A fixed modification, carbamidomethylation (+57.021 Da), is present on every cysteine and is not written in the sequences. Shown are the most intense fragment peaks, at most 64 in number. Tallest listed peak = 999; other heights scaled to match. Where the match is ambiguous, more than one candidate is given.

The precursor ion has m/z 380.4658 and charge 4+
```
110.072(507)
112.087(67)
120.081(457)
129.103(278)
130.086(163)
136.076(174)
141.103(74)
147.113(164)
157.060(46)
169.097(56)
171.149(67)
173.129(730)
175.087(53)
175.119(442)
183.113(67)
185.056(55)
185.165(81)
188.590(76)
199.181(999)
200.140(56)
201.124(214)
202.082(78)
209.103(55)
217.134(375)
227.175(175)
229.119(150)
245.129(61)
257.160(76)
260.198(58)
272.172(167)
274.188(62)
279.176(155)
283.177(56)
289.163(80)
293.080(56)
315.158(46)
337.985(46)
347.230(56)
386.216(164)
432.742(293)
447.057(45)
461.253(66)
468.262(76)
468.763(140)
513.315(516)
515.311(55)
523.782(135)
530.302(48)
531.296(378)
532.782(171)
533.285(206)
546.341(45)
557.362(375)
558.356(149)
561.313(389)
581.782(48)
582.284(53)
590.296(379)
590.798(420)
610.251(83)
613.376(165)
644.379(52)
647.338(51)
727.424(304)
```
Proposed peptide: IILDEAHNVKNPR
Confidence: high, 99%
Modifications: none
Calculated monoisotopic mass: 1517.8314 Da
Explained intensity: 42%
Backbone bonds with an ion: 10 of 12
Protein: Transcription termination factor 2 (TTF2, Q9UNY4)
Location: 734-746
Neutral mass: 1517.834 Da
Residues whose order the peaks leave open: V9-K10
Peak assignments:
m/z 175.119: y1
m/z 272.172: y2
m/z 386.216: y3
m/z 613.376: y5
m/z 727.424: y6
m/z 432.742: y7++
m/z 468.262: y8++
m/z 532.782: y9++
m/z 590.296: y10++
m/z 227.175: b2
m/z 523.782: y9-H2O++
m/z 581.782: y10-NH3++
m/z 199.181: a2
m/z 110.072: immonium H
m/z 112.087: immonium R-NH3
m/z 533.285: y9++ 13C
m/z 582.284: y10-NH3++ 13C
m/z 590.798: y10++ 13C

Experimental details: Biological source: Homo sapiens. Recorded for this sample: strain: COLO320. Proteins were subjected to digestion with trypsin. Fragmentation was done with HCD.